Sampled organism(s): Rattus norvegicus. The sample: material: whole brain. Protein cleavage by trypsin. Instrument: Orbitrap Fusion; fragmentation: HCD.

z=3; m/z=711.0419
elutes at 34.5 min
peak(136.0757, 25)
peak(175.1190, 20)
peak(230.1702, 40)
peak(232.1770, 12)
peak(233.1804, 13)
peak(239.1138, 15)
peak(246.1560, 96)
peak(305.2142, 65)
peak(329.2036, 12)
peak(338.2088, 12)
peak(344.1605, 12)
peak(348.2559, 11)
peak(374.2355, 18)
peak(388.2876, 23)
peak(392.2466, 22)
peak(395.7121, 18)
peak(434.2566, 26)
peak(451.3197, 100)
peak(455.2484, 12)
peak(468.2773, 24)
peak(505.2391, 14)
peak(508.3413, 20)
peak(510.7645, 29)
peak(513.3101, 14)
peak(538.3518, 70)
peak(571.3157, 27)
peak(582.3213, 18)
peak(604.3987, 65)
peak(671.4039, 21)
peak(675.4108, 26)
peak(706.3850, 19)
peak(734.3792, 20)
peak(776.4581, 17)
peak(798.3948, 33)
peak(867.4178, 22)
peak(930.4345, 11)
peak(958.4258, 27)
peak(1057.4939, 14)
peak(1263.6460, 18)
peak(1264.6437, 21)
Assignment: (tmtpro)-YNTDC(cam)VQGLTHSK(tmtpro), secure, 99%
Precursor error: +0.7 ppm
Taxon: Rattus norvegicus
Observed mass: 2130.104 Da
Assignments:
peak(136.0757, 25) [immonium Y]
peak(175.1190, 20) [n/a]
peak(230.1702, 40) [n/a]
peak(232.1770, 12) [n/a]
peak(233.1804, 13) [n/a]
peak(239.1138, 15) [n/a]
peak(246.1560, 96) [n/a]
peak(305.2142, 65) [cleaved tag]
peak(329.2036, 12) [y3-H2O++]
peak(338.2088, 12) [y3++]
peak(344.1605, 12) [n/a]
peak(348.2559, 11) [n/a]
peak(374.2355, 18) [n/a]
peak(388.2876, 23) [n/a]
peak(392.2466, 22) [n/a]
peak(395.7121, 18) [n/a]
peak(434.2566, 26) [n/a]
peak(451.3197, 100) [y1]
peak(455.2484, 12) [n/a]
peak(468.2773, 24) [b1]
peak(505.2391, 14) [n/a]
peak(508.3413, 20) [n/a]
peak(510.7645, 29) [n/a]
peak(513.3101, 14) [n/a]
peak(538.3518, 70) [y2]
peak(571.3157, 27) [n/a]
peak(582.3213, 18) [b2]
peak(604.3987, 65) [n/a]
peak(671.4039, 21) [n/a]
peak(675.4108, 26) [y3]
peak(706.3850, 19) [n/a]
peak(734.3792, 20) [n/a]
peak(776.4581, 17) [y4]
peak(798.3948, 33) [b4]
peak(867.4178, 22) [n/a]
peak(930.4345, 11) [a5]
peak(958.4258, 27) [b5]
peak(1057.4939, 14) [b6]
peak(1263.6460, 18) [n/a]
peak(1264.6437, 21) [n/a]